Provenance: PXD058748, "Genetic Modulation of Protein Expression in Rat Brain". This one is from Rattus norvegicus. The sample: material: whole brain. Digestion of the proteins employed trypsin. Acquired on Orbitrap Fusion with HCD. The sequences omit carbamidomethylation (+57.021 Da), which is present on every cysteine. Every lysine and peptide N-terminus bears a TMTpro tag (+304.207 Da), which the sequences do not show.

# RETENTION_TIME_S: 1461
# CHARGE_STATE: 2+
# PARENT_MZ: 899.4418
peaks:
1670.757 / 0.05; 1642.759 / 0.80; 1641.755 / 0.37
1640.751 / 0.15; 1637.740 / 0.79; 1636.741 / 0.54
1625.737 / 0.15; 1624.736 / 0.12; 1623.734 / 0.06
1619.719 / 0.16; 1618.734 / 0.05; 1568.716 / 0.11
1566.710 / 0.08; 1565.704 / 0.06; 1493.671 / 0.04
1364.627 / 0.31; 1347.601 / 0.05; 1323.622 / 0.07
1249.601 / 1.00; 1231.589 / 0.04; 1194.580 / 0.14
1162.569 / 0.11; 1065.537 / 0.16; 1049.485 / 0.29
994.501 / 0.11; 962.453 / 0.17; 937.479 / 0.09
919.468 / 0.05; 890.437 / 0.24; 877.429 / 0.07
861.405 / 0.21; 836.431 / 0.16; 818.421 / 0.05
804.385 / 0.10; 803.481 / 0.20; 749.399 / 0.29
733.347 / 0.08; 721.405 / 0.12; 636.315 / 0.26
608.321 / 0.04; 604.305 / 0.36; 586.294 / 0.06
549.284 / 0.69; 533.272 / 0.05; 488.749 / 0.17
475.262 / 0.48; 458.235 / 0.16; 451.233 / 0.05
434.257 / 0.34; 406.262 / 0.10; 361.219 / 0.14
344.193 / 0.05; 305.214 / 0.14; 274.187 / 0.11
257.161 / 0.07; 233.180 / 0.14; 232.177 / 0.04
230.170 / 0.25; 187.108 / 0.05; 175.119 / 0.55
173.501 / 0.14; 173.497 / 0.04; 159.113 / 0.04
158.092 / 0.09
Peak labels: y12 at 1249.601; b2 at 549.284; y1 at 175.119; y4 at 475.262; y5 at 604.305; b1 at 434.257; y13 at 1364.627; b4 at 749.399; y10 at 1049.485; b3 at 636.315; precursor-H2O^2 at 890.437; y8 at 861.405; y9 at 962.453; b8 at 1065.537; y4-NH3 at 458.235; b5 at 836.431; y3 at 361.219; tag ion at 305.214; b9 at 1194.580; a4 at 721.405; y11 at 1162.569; b7 at 994.501; y2 at 274.187; a1 at 406.262; y7 at 804.385; b6 at 937.479; y1-NH3 at 158.092; y6 at 733.347; y2-NH3 at 257.161; b10 at 1323.622; y5-H2O at 586.294; y3-NH3 at 344.193; b6-H2O at 919.468; b5-H2O at 818.421; y13-NH3 at 1347.601; internal-SV at 187.108; internal-SV-CO at 159.113; a3 at 608.321; y12-H2O at 1231.589
Best hit: EDSLSTGAEENSVR
How sure: 99%
Alternative assignments: none in contention
Elemental formula: C66[13C]7H121N19[15N]2O31; Calculated mass: 1796.8713 Da; Mass error: -1.2 ppm; Bonds covered: 13 of 13; Protein: Isoform 2 of Breast carcinoma-amplified sequence 1 homolog (Bcas1, Q3ZB98-2); Position in protein: 384-397; Measured neutral mass: 1796.869 Da